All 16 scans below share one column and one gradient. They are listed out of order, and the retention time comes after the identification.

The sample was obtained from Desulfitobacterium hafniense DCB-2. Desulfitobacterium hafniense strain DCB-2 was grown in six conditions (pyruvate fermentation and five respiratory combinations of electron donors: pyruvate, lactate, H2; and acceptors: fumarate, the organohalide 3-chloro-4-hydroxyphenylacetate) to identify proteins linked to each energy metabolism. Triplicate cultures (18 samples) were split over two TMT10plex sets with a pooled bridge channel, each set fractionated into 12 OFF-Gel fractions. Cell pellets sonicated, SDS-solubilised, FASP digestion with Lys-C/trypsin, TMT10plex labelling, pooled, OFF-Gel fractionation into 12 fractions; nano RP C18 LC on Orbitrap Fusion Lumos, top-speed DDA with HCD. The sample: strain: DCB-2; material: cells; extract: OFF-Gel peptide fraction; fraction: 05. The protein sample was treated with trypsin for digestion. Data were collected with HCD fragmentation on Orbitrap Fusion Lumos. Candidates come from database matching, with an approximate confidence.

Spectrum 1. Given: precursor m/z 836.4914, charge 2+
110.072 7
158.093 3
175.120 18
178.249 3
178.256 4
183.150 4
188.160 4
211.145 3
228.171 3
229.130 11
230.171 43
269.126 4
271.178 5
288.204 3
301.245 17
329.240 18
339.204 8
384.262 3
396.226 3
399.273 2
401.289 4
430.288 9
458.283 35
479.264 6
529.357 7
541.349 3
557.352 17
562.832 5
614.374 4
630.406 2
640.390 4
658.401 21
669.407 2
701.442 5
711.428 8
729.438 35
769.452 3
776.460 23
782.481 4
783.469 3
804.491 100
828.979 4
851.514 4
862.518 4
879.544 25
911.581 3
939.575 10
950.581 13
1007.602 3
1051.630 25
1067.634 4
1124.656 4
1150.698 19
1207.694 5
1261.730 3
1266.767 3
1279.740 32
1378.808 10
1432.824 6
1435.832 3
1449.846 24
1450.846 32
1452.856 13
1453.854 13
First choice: (+229.16)-VEVTAPLQGM(+15.99)ILR - confident
Annotation:
ion	m/z
y1	175.12
y2	288.20
y3	401.29
b1	329.24
b2	458.28
b3	557.35
b4	658.40
b5	729.44
b7	939.58
b8	1067.63
b9	1124.66
y1-NH3	158.09
y2-NH3	271.18
y3-NH3	384.26
y5-CH4SO	541.35
y6-CH4SO	669.41
y8-CH4SO	879.54
y9-CH4SO	950.58
y10-CH4SO	1051.63
y11-CH4SO	1150.70
y12-CH4SO	1279.74
b4-H2O	640.39
b5-H2O	711.43
b10-CH4SO	1207.69
a1	301.25
a2	430.29
a3	529.36
a4	630.41
a5	701.44
a7	911.58
prec-CH4SO++	804.49
internal PLQ	339.20
internal PLQG	396.23
whole tag	230.17
Retention time: 94.6 min

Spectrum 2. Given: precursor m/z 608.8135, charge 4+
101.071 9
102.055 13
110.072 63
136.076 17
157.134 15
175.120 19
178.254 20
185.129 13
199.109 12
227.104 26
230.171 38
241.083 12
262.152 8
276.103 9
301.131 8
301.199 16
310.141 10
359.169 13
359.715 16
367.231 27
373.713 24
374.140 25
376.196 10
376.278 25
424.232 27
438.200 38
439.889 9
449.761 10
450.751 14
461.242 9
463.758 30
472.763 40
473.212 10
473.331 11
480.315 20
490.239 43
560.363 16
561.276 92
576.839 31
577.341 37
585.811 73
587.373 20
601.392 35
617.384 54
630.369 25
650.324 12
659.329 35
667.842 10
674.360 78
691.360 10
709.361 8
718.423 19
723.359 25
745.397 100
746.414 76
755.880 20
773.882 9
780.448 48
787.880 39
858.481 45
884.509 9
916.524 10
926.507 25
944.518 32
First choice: (+229.16)-HIEHPTPEM(+15.99)QELALANNSR - confident
Annotation:
ion	m/z
y1	175.12
y2	262.15
y3	376.20
y4	490.24
y5	561.28
y6	674.36
y7	745.40
y8	858.48
b1	367.23
b2	480.32
b4	746.41
b4++	373.71
b6	944.52
b6++	472.76
b8++	585.81
b9++	659.33
b9+++	439.89
b10++	723.36
b11++	787.88
y3-NH3	359.17
y4-NH3	473.21
b6-H2O	926.51
b6-H2O++	463.76
b9-H2O++	650.32
a4	718.42
a6	916.52
internal LA-CO	157.13
internal LA	185.13
internal PT	199.11
internal PE	227.10
internal M(+15.99)Q	276.10
internal PEM(+15.99)	374.14
imm. Q	101.07
imm. E	102.06
imm. H	110.07
whole tag	230.17
Retention time: 63.2 min

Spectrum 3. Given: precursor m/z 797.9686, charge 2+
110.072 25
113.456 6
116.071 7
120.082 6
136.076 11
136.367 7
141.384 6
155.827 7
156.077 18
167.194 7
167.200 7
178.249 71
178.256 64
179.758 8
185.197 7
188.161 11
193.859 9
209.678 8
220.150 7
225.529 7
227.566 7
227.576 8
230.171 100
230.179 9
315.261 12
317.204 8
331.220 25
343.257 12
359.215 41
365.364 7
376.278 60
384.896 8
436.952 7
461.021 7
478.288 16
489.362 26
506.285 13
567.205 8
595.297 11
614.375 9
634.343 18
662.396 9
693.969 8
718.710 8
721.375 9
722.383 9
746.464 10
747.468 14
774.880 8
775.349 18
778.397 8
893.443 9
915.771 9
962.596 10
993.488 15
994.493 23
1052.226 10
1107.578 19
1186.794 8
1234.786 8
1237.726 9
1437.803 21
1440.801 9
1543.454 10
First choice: (+229.16)-EFQSGNTIIK(+229.16) - confident
Annotation:
ion	m/z
y1	376.28
y2	489.36
b1	359.22
b2	506.29
b3	634.34
b4	721.38
b5	778.40
b7	993.49
a1	331.22
a2	478.29
imm. F	120.08
whole tag	230.17
Retention time: 79.6 min

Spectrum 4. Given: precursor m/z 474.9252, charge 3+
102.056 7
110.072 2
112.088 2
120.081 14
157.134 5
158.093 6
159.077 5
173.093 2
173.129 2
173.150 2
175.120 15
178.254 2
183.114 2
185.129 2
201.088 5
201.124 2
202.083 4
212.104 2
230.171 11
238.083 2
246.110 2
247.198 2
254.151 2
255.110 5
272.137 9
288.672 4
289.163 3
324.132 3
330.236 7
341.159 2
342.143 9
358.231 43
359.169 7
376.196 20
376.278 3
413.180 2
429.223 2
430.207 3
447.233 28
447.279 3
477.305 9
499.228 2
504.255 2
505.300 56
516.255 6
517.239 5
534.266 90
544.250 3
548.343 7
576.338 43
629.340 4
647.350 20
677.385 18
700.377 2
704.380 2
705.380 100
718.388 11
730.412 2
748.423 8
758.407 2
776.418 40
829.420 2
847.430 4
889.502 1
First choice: (+229.16)-QFAEALSASNR - confident
Annotation:
ion	m/z
y1	175.12
y2	289.16
y3	376.20
y4	447.23
y5	534.27
y6	647.35
y7	718.39
y8	847.43
b1	358.23
b2	505.30
b3	576.34
b4	705.38
b5	776.42
b6	889.50
y1-NH3	158.09
y2-NH3	272.14
y3-NH3	359.17
y4-H2O	429.22
y4-NH3	430.21
y5-H2O	516.26
y5-NH3	517.24
y6-H2O	629.34
y7-H2O	700.38
y8-H2O	829.42
b5-H2O	758.41
a1	330.24
a2	477.31
a3	548.34
a4	677.39
a5	748.42
internal AL-CO	157.13
internal SA	159.08
internal AE-CO	173.09
internal LS-CO	173.13
internal LS-H2O	183.11
internal AL	185.13
internal AE	201.09
internal LS	201.12
internal SN	202.08
internal SAS	246.11
imm. E	102.06
imm. R-NH3	112.09
imm. F	120.08
whole tag	230.17
Retention time: 74.4 min

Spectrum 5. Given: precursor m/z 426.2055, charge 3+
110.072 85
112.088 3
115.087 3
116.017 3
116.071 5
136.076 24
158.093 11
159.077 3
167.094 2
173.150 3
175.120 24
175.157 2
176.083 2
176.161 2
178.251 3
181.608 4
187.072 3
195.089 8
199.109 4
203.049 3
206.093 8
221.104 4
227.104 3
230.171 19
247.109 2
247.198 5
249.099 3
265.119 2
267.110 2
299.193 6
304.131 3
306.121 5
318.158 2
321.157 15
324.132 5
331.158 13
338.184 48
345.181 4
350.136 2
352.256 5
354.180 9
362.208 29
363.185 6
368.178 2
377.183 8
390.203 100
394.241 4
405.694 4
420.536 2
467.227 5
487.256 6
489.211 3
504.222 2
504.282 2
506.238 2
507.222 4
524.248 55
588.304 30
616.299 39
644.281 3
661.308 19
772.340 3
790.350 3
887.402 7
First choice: (+229.16)-C(+57.02)PEHGEYR - confident
Annotation:
ion	m/z
y1	175.12
y2	338.18
y3	467.23
y4	524.25
y5	661.31
y5++	331.16
y6	790.35
y7	887.40
b1	390.20
b2	487.26
b3	616.30
b4++	377.18
b5++	405.69
y1-NH3	158.09
y2-NH3	321.16
y4-H2O	506.24
y4-NH3	507.22
y5-NH3	644.28
y6-H2O	772.34
b4-H2O++	368.18
a1	362.21
a3	588.30
internal GE-CO	159.08
internal HG-CO	167.09
internal GE	187.07
internal HG	195.09
internal PE-CO	199.11
internal PE	227.10
internal EH-H2O	249.10
internal EH	267.11
internal EHG-H2O	306.12
internal EHG	324.13
internal GEY	350.14
imm. H	110.07
imm. R-NH3	112.09
imm. Y	136.08
whole tag	230.17
Retention time: 40.1 min

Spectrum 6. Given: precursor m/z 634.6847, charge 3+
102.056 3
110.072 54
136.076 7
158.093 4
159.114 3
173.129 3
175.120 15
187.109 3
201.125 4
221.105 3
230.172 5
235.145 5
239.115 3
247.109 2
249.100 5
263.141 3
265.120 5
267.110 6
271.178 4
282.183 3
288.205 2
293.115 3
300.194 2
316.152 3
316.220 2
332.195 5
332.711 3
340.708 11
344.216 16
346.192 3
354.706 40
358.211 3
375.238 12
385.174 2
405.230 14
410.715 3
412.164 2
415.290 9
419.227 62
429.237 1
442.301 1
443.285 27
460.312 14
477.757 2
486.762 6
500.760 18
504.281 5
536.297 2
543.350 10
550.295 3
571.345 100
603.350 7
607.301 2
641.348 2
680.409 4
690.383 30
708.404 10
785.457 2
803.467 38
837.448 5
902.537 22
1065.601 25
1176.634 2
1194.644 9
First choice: (+229.16)-NVQHEYVLSVESLR - confident
Annotation:
ion	m/z
y1	175.12
y2	288.21
y3	375.24
y4	504.28
y5	603.35
y6	690.38
y7	803.47
y8	902.54
y9	1065.60
y10	1194.64
b1	344.22
b2	443.29
b3	571.35
b4	708.40
b4++	354.71
b5	837.45
b5++	419.23
b6++	500.76
b7++	550.30
y1-NH3	158.09
y2-NH3	271.18
y3-NH3	358.21
y7-H2O	785.46
y10-H2O	1176.63
b4-NH3++	346.19
b5-NH3++	410.72
b9-H2O++	641.35
a1	316.22
a2	415.29
a3	543.35
a4	680.41
internal SV-CO	159.11
internal LS-CO	173.13
internal SV	187.11
internal LS	201.13
internal YV-CO	235.15
internal HE-CO	239.12
internal HE-H2O	249.10
internal YV	263.14
internal EY-CO	265.12
internal HE	267.11
internal VLS-H2O	282.18
internal EY	293.12
internal VLS	300.19
internal SVE	316.15
internal LSVE	429.24
imm. E	102.06
imm. H	110.07
imm. Y	136.08
whole tag	230.17
Retention time: 81.2 min

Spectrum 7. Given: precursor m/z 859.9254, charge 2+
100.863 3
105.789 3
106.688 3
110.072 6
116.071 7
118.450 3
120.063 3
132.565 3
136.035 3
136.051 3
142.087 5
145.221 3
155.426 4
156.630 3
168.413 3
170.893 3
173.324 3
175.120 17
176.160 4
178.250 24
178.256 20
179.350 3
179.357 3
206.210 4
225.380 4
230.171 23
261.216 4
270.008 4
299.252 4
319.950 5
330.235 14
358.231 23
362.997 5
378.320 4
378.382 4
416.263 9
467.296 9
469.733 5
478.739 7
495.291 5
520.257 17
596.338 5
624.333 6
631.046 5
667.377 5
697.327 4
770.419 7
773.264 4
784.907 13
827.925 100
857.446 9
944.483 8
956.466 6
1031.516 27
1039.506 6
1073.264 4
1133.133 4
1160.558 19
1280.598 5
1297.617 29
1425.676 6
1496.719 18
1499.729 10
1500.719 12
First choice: (+229.16)-QHESSSAM(+15.99)AEQLR - confident
Annotation:
ion	m/z
y1	175.12
y3	416.26
b1	358.23
b2	495.29
b3	624.33
b7	956.47
b7++	478.74
y7-CH4SO	770.42
y8-CH4SO	857.45
y9-CH4SO	944.48
y10-CH4SO	1031.52
y11-CH4SO	1160.56
y12-CH4SO	1297.62
b7-H2O++	469.73
b8-CH4SO	1039.51
a1	330.24
a2	467.30
a3	596.34
prec-CH4SO++	827.93
imm. H	110.07
whole tag	230.17
Retention time: 42.4 min

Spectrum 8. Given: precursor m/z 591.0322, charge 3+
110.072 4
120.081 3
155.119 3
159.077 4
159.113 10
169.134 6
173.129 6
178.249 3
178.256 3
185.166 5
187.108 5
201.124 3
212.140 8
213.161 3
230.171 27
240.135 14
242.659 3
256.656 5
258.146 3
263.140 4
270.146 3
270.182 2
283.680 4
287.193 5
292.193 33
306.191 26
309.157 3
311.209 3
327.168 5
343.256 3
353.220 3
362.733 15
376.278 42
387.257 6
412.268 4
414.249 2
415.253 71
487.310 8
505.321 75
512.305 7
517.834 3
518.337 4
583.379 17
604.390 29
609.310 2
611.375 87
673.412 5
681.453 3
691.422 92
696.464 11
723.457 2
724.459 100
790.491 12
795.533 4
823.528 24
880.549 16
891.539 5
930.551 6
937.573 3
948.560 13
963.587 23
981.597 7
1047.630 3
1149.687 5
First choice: (+229.16)-GQPVLVGTVSVEK(+229.16) - confident
Annotation:
ion	m/z
y1	376.28
y2	505.32
y3	604.39
y4	691.42
y5	790.49
y6	891.54
y7	948.56
y8	1047.63
b1	287.19
b2	415.25
b3	512.31
b4	611.38
b5	724.46
b6	823.53
b7	880.55
b8	981.60
y2-H2O	487.31
y4-H2O	673.41
y7-H2O	930.55
b8-H2O	963.59
b10-H2O	1149.69
a2	387.26
a4	583.38
a5	696.46
a6	795.53
internal GT	159.08
internal VS-CO	159.11
internal TV-CO	173.13
internal VL-CO	185.17
internal VS	187.11
internal TV	201.12
internal VL	213.16
internal VGT-H2O	240.14
internal VGT	258.15
internal LVG	270.18
whole tag	230.17
Retention time: 87.6 min

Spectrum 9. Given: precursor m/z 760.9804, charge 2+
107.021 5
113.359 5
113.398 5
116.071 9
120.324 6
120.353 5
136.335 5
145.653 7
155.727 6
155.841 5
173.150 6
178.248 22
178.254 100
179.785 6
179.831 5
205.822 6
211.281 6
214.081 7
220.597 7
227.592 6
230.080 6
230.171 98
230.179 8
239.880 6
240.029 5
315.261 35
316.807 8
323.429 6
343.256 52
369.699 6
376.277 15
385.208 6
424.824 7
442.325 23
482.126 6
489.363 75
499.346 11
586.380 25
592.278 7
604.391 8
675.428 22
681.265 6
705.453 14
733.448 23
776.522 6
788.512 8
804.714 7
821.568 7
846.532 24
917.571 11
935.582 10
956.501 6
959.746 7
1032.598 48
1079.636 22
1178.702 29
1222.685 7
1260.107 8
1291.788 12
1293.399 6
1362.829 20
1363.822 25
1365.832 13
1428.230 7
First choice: (+229.16)-IVGSFIADLK(+229.16) - confident
Annotation:
ion	m/z
y1	376.28
y2	489.36
y3	604.39
y4	675.43
y5	788.51
y6	935.58
y8	1079.64
y9	1178.70
b1	343.26
b2	442.33
b3	499.35
b4	586.38
b5	733.45
b6	846.53
b7	917.57
b8	1032.60
a1	315.26
a5	705.45
whole tag	230.17
Retention time: 115.8 min

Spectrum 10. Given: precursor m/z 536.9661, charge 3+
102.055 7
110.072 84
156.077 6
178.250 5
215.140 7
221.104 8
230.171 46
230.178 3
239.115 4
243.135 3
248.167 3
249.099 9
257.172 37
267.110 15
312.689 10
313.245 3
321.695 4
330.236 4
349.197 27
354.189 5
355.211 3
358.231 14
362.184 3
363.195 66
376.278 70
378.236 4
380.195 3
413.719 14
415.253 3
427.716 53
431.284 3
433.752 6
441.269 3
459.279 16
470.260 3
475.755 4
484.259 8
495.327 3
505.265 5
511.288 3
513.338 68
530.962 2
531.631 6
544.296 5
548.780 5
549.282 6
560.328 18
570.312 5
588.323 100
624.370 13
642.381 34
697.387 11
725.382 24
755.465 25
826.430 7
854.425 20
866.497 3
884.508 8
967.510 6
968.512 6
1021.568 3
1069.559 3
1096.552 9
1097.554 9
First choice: (+229.16)-QTEHELEHK(+229.16) - confident
Annotation:
ion	m/z
y1	376.28
y2	513.34
y2++	257.17
y3	642.38
y3++	321.70
y4	755.47
y4++	378.24
y5	884.51
y6	1021.57
y6++	511.29
b1	358.23
b2	459.28
b3	588.32
b4	725.38
b4++	363.20
b5	854.43
b5++	427.72
b6	967.51
b6++	484.26
b7	1096.55
b7++	548.78
y2-H2O	495.33
y3-H2O	624.37
y3-H2O++	312.69
y5-H2O	866.50
y5-H2O++	433.75
b2-H2O	441.27
b3-H2O	570.31
b4-H2O++	354.19
a1	330.24
a2	431.28
a3	560.33
a4	697.39
a5	826.43
prec-H2O+++	530.96
internal EL-CO	215.14
internal EH-CO	239.12
internal EL	243.14
internal EH-H2O	249.10
internal EH	267.11
internal HEL-H2O	362.18
internal HEL	380.20
imm. E	102.06
imm. H	110.07
whole tag	230.17
b7++ M+1	549.28
b6 M+1	968.51
b7 M+1	1097.55
Retention time: 46.9 min

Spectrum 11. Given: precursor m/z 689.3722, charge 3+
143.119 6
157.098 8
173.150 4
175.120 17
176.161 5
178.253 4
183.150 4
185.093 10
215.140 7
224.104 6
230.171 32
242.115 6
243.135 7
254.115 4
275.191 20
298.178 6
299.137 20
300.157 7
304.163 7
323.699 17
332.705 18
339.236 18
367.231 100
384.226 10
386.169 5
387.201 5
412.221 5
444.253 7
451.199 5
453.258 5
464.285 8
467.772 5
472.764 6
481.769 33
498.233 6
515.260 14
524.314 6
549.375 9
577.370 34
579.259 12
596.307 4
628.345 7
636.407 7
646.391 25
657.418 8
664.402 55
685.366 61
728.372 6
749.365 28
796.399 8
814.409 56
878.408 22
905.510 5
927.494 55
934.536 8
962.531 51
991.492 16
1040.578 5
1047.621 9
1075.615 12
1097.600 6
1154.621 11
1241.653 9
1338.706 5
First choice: (+229.16)-HPLSPSGGILEGIQM(+15.99)ER - confident
Annotation:
ion	m/z
y1	175.12
y2	304.16
y3	451.20
y4	579.26
y6	749.37
y7	878.41
y8	991.49
b1	367.23
b2	464.29
b3	577.37
b4	664.40
b4++	332.71
b7	905.51
b7++	453.26
b8	962.53
b8++	481.77
b9	1075.62
y3-CH4SO	387.20
y4-CH4SO	515.26
y5-CH4SO	628.35
y6-CH4SO	685.37
y7-CH4SO	814.41
y8-CH4SO	927.49
y9-CH4SO	1040.58
y10-CH4SO	1097.60
y11-CH4SO	1154.62
y12-CH4SO	1241.65
y13-CH4SO	1338.71
b4-H2O	646.39
b4-H2O++	323.70
b7-H2O++	444.25
b8-H2O++	472.76
a1	339.24
a3	549.38
a4	636.41
a8	934.54
a9	1047.62
internal SP-CO	157.10
internal SP	185.09
internal LE-CO	215.14
internal PSG-H2O	224.10
internal PSG	242.12
internal LE	243.14
internal PLS	298.18
internal PSGG	299.14
internal LEG	300.16
internal PSGGI	412.22
whole tag	230.17
Retention time: 81.2 min

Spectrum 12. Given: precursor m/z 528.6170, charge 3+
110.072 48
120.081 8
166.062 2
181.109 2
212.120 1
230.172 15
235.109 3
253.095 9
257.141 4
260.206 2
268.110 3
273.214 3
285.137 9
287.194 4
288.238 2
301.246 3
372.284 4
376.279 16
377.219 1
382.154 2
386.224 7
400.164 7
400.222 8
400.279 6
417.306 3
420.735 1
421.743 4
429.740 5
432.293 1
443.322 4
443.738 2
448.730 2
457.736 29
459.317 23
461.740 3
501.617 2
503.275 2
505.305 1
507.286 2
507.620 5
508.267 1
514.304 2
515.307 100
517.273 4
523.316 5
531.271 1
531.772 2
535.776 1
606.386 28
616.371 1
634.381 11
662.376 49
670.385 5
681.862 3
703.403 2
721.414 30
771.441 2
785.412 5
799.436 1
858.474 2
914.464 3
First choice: (+229.16)-GLDFHDFM(+15.99)K(+229.16) - confident
Annotation:
ion	m/z
y1	376.28
y2	523.32
y3	670.39
y4	785.41
y5++	461.74
b1	287.19
b2	400.28
b3	515.31
b4	662.38
b5	799.44
b5++	400.22
b6	914.46
b6++	457.74
b7++	531.27
y2-CH4SO	459.32
y2-H2O	505.31
y3-CH4SO	606.39
y4-CH4SO	721.41
y5-CH4SO	858.47
y5-CH4SO++	429.74
b6-H2O++	448.73
a2	372.28
a4	634.38
a5	771.44
prec-CH4SO+++	507.29
internal HD	253.10
internal FH-CO	257.14
internal FH	285.14
internal DFH	400.16
imm. H	110.07
imm. F	120.08
whole tag	230.17
b7++ M+1	531.77
Retention time: 86.6 min

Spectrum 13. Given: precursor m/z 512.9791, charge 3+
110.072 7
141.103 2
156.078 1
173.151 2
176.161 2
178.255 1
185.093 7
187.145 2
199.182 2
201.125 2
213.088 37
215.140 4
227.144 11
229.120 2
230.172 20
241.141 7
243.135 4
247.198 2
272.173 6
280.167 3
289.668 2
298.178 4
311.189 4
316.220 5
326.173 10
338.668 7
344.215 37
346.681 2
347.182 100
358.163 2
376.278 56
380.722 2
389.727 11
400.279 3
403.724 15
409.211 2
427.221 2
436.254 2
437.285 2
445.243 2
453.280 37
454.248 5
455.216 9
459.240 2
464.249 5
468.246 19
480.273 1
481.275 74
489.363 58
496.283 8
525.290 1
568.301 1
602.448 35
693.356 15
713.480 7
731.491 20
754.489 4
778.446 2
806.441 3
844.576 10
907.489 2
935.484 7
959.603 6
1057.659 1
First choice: (+229.16)-NHPDLELLK(+229.16) - confident
Annotation:
ion	m/z
y1	376.28
y2	489.36
y3	602.45
y4	731.49
y5	844.58
y6	959.60
b1	344.22
b2	481.28
b2++	241.14
b3++	289.67
b4	693.36
b4++	347.18
b5	806.44
b5++	403.72
b6	935.48
b6++	468.25
y4-H2O	713.48
b2-NH3	464.25
b4-NH3++	338.67
b6-H2O++	459.24
a1	316.22
a2	453.28
a5	778.45
a6	907.49
internal PD-CO	185.09
internal DL-CO	201.13
internal PD	213.09
internal LE-CO	215.14
internal DL	229.12
internal LE	243.14
internal PDL	326.17
internal DLE	358.16
internal PDLE	455.22
internal PDLEL	568.30
imm. H	110.07
whole tag	230.17
Retention time: 80.4 min

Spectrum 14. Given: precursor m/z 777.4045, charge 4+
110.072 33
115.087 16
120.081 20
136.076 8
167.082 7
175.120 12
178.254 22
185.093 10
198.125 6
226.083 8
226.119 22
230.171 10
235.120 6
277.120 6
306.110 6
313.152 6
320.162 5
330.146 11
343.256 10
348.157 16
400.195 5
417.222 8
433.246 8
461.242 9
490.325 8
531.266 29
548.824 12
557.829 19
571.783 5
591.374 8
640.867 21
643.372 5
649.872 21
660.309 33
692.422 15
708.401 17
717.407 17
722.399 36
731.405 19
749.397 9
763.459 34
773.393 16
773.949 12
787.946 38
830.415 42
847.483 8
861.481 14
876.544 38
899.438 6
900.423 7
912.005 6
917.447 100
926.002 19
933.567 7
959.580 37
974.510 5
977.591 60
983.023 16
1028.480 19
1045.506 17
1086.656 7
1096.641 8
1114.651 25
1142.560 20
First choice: (+229.16)-LFTTALTHPSYLFENPQSGLENNQR - confident
Annotation:
ion	m/z
y1	175.12
y3	417.22
y4	531.27
y5	660.31
y6	773.39
y7	830.42
y8	917.45
y9	1045.51
y10	1142.56
y10++	571.78
b1	343.26
b2	490.33
b3	591.37
b4	692.42
b5	763.46
b6	876.54
b7	977.59
b8	1114.65
b8++	557.83
b10++	649.87
b11++	731.41
b12++	787.95
b13++	861.48
b14++	926.00
b15++	983.02
y3-NH3	400.20
y8-H2O	899.44
y8-NH3	900.42
y9-NH3	1028.48
b7-H2O	959.58
b8-H2O	1096.64
b8-H2O++	548.82
b10-H2O++	640.87
b11-H2O++	722.40
b15-NH3++	974.51
a8	1086.66
internal PS-H2O	167.08
internal PS	185.09
internal PQ-CO	198.13
internal PQ	226.12
internal HP	235.12
internal FE	277.12
internal PQS	313.15
internal PSY-H2O	330.15
internal PSY	348.16
internal PSYL	461.24
imm. H	110.07
imm. F	120.08
imm. Y	136.08
whole tag	230.17
Retention time: 109.2 min

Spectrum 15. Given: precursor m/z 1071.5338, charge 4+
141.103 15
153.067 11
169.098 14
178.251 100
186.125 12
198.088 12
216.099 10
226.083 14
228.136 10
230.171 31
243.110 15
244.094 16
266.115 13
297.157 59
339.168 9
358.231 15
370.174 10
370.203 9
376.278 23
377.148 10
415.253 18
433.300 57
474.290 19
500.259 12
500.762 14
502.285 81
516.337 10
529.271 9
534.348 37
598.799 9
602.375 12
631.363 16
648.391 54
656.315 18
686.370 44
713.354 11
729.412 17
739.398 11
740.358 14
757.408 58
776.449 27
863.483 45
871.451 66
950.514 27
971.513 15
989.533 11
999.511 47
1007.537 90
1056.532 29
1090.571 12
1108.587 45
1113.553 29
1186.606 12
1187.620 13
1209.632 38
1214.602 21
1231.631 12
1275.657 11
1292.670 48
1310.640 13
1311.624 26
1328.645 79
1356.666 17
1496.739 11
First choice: (+229.16)-GAGSPSANQGGTNPAQVGLGSM(+15.99)VSSIDQIM(+15.99)TTGSSQNTGK(+229.16) - confident
Annotation:
ion	m/z
y1	376.28
y2	433.30
y3	534.35
y4	648.39
y5	776.45
y6	863.48
y7	950.51
y8	1007.54
y9	1108.59
y10	1209.63
y11	1356.67
b2	358.23
b3	415.25
b4	502.29
b6	686.37
b7	757.41
b8	871.45
b9	999.51
b10	1056.53
b11	1113.55
b12	1214.60
b13	1328.65
b15	1496.74
y3-H2O	516.34
y4-NH3	631.36
y8-H2O	989.53
y9-H2O	1090.57
y11-CH4SO	1292.67
b7-H2O	739.40
b13-H2O	1310.64
b13-NH3	1311.62
a4	474.29
a7	729.41
a9	971.51
a12	1186.61
internal PA-CO	141.10
internal PA	169.10
internal TN-H2O	198.09
internal TN	216.10
internal QV	228.14
internal NQ	243.11
internal DQ	244.09
internal PAQ	297.16
internal PSAN	370.17
whole tag	230.17
Retention time: 86.8 min

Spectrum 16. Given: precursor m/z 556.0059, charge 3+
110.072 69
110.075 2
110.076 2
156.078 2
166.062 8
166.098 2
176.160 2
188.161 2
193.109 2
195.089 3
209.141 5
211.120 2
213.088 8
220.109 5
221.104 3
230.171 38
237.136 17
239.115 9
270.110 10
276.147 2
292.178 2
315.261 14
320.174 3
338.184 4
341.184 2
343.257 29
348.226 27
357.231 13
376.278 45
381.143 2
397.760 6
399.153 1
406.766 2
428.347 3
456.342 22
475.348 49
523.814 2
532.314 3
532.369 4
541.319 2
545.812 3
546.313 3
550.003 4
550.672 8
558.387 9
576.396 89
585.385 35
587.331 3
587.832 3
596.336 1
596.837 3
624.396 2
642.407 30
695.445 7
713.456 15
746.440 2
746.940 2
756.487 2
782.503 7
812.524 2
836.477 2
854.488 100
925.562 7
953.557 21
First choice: (+229.16)-ILEGPDVHTVK(+229.16) - confident
Annotation:
ion	m/z
y1	376.28
y2	475.35
y3	576.40
y4	713.46
y4++	357.23
y5	812.52
y5++	406.77
y8++	541.32
b1	343.26
b2	456.34
b3	585.39
b4	642.41
b6	854.49
b7	953.56
b8++	545.81
b9++	596.34
y3-H2O	558.39
y4-H2O	695.45
y4-H2O++	348.23
y5-H2O++	397.76
y8-H2O++	532.31
y9-H2O++	596.84
b4-H2O	624.40
b6-H2O	836.48
b9-H2O++	587.33
a1	315.26
a2	428.35
a7	925.56
prec-H2O+++	550.00
internal VH-CO	209.14
internal HT-CO	211.12
internal PD	213.09
internal HT-H2O	221.10
internal VH	237.14
internal HT	239.12
internal GPD	270.11
internal VHT-H2O	320.17
internal VHT	338.18
internal EGPD	399.15
imm. H	110.07
whole tag	230.17
b8++ M+1	546.31
b9-H2O++ M+1	587.83
Retention time: 78.6 min